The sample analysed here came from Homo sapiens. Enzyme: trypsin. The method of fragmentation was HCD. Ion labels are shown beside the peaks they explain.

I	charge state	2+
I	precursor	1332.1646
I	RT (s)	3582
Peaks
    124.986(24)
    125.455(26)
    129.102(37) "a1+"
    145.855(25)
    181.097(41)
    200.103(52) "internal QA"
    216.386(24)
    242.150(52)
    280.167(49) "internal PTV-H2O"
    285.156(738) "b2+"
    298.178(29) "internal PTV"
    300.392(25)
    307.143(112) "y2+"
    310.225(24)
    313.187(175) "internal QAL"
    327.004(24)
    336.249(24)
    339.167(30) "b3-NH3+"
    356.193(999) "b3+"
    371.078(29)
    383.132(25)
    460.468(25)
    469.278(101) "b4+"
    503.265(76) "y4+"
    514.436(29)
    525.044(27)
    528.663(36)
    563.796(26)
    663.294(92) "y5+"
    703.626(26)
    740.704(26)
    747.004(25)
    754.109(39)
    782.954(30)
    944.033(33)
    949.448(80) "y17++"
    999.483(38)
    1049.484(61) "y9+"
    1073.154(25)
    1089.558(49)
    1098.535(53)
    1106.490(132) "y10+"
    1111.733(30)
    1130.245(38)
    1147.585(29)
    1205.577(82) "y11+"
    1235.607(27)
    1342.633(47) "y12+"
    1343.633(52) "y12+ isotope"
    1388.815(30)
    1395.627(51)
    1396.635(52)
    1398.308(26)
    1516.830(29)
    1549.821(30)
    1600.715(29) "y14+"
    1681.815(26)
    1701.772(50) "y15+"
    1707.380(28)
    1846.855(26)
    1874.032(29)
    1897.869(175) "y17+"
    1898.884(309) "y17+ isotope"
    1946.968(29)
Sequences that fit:
- [Carbamyl]-IQALPTVPVTEEHVGSGLEC[Carbamidomethyl]PVC[Carbamidomethyl]K | confident
Formula: C114H187N31O38S2
Calculated mass: 2662.3095 Da
Precursor error: +1.9 ppm
Protein match: E3 ubiquitin-protein ligase RNF126 (RNF126, Q9BV68)
Residues: 210-233
Protein's organism: Homo sapiens
Measured neutral mass: 2662.315 Da